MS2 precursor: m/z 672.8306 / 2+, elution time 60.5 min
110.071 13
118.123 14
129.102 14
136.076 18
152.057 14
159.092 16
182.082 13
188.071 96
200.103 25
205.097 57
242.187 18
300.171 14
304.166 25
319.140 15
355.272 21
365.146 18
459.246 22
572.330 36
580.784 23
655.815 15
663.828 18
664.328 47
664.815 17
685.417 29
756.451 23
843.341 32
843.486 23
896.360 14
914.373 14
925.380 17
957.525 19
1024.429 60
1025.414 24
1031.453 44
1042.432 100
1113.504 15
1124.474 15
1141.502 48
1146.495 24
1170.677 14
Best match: EEENSAILHRF, probability 99%
Modifications: none | Calculated monoisotopic mass: 1343.6470 Da | Mass error: -0.2 ppm | Explained intensity: 17% | Protein match: Inactive histone-lysine N-methyltransferase 2E (KMT2E, Q8IZD2) | Position in protein: 825-835 | Measured neutral mass: 1343.647 Da | Order not shown by the fragments: H9-F11
Labelled peaks: {"immonium H": 110.071, "y3": 459.246, "y4": 572.330, "p-18^2": 663.828, "y5": 685.417, "y6": 756.451, "y7": 843.486, "y8": 957.525}

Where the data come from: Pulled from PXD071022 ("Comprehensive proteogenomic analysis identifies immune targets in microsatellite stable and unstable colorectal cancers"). Taxonomy: Homo sapiens. Conditions of this sample: material: primary tumor tissue (sigmoid colon); clinical group: colon adenocarcinoma; extract: HLA class I peptides (W6/32 immunoprecipitation). Digestion enzyme: none used. Tandem mass spectra were obtained on Orbitrap Ascend.